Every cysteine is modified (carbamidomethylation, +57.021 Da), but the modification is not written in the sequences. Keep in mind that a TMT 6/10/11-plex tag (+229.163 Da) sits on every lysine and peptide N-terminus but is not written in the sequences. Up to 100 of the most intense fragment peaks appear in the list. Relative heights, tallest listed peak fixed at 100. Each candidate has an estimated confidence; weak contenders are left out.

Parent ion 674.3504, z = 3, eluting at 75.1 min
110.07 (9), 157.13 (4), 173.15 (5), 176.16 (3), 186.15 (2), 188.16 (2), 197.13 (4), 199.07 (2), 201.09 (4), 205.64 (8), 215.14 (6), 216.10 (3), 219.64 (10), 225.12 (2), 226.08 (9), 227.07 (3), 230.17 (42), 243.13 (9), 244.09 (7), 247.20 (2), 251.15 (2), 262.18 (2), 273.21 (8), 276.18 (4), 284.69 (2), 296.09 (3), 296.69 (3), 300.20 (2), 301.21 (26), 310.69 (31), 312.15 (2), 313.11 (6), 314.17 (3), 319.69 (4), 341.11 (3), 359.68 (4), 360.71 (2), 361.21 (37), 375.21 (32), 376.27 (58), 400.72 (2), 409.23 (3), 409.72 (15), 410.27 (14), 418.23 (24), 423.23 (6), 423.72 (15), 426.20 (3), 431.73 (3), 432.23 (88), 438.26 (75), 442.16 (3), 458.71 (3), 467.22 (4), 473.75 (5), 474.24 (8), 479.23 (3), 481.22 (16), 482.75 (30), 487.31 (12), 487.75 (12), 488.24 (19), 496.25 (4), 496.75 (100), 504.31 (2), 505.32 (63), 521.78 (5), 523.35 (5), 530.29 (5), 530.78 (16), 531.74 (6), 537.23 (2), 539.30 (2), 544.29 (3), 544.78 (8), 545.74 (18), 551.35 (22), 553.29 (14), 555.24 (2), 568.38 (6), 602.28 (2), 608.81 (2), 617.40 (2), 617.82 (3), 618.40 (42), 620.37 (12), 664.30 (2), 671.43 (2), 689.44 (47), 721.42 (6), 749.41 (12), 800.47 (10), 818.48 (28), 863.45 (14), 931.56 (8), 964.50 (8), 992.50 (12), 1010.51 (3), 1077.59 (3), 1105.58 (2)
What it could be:
  AHLS(ph)ENELEALEK - 99%
Modifications: phosphorylation on S4
Calculated monoisotopic mass: 2020.0284 Da
Precursor error: +0.5 ppm
Intensity explained: 72%
Bond coverage: 11 of 12
Protein match: RNA-binding protein 10 (RBM10, P98175)
Location: 794-806
Precursor neutral mass: 2020.029 Da
Peak annotations:
376.27	y1 +K
505.32	y2 +E
618.40	y3 +L
689.44	y4 +A
818.48	y5 +E
931.56	y6 +L
301.21	b1 +A
438.26	b2 +H
219.64	b2^2
551.35	b3 +L
276.18	b3^2
359.68	b4^2 +S(ph)
481.22	b6^2 +EN
545.74	b7^2 +E
602.28	b8^2 +L
487.31	y2-H2O
671.43	y4-H2O
800.47	y5-H2O
620.37	b4-H3PO4
310.69	b4-H3PO4^2
749.41	b5-H3PO4
375.21	b5-H3PO4^2
863.45	b6-H3PO4
432.23	b6-H3PO4^2
992.50	b7-H3PO4
496.75	b7-H3PO4^2
537.23	b7-NH3^2
1105.58	b8-H3PO4
553.29	b8-H3PO4^2
617.82	b9-H3PO4^2
273.21	a1
410.27	a2
523.35	a3
201.09	int EA
215.14	int EL-CO
216.10	int EN-CO
225.12	int EL-H2O
226.08	int EN-H2O
243.13	int EL
244.09	int EN
251.15	int HL
314.17	int LEA
110.07	H immonium
230.17	whole tag

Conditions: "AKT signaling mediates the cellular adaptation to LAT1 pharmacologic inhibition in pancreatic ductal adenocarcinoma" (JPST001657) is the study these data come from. The analysed material came from Homo sapiens. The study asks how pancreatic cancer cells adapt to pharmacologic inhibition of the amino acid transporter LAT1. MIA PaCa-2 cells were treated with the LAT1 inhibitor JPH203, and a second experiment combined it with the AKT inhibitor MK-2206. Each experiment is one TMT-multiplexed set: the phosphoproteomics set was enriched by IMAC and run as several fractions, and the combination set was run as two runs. The protein sample was treated with trypsin for digestion. The instrument was Q Exactive.